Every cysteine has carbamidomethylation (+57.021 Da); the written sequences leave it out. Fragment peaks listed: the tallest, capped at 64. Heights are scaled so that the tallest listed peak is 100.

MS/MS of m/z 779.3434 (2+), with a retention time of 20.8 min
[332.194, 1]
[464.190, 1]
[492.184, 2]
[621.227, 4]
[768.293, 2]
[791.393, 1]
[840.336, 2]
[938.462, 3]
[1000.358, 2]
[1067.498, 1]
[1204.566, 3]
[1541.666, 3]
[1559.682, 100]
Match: AN(-nh3)GEHEFACVQGQK (confidence 0.35)
Measured neutral mass: 1556.672 Da
What each peak is: 332.19 is y3; 464.19 is a5; 492.18 is b5; 621.23 is b6; 768.29 is b7

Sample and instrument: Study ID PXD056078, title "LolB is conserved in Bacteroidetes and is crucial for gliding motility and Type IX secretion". Sample: Flavobacterium johnsoniae. Cleavage enzyme: trypsin. These spectra were measured on timsTOF Pro.